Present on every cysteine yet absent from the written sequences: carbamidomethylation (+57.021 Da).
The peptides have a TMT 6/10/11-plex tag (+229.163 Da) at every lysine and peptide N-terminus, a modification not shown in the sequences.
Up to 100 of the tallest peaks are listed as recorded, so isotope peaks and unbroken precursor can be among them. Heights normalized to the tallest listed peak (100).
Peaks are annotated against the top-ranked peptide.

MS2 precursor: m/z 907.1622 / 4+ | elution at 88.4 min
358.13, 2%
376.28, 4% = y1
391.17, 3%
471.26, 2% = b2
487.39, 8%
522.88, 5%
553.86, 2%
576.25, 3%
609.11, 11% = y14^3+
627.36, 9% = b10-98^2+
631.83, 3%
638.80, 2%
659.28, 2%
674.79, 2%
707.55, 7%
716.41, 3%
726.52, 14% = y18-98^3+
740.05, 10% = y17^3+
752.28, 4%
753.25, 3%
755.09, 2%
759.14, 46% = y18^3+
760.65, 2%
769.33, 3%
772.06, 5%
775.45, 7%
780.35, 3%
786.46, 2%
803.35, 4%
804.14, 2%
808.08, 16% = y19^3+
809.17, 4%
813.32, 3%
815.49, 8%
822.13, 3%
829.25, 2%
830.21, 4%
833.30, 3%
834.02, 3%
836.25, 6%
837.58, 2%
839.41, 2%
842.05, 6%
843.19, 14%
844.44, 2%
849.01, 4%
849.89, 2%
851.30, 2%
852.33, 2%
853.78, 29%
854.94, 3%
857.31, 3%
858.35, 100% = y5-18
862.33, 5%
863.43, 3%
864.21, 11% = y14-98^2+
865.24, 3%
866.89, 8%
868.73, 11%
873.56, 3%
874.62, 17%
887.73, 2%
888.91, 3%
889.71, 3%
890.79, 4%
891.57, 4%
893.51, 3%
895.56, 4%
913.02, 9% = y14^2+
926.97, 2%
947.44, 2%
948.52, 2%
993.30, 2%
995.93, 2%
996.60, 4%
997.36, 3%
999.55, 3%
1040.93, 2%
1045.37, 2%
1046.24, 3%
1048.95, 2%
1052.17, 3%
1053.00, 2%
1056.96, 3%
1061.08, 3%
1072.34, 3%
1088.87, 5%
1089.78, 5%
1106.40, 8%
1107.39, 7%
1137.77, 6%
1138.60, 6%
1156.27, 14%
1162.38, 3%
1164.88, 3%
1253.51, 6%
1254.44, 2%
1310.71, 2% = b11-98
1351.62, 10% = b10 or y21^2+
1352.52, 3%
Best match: QLPALDGS(ph)LM(ox)GPES(ph)PPAQEEEAPVS(ph)PHK (strong)
Modifications: phosphorylation on S8, oxidation on M10, phosphorylation on S14 and phosphorylation on S25
Monoisotopic mass: 3624.6267 Da
Cleavages seen: 6 of 27
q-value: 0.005
Precursor neutral mass: 3624.620 Da
Order taken from the database: Q1-L2, P3-L9, P12-S14, P15-H27

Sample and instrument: Sample from Homo sapiens. Sample details: strain: HEK293T; material: cells; extract: phosphopeptide enrichment (Fe-NTA); fraction: 3. Digestion of the proteins employed trypsin. Mass spectrometer Orbitrap Fusion Lumos, fragmentation CID. The fragment scans are low resolution (about ±0.5 m/z).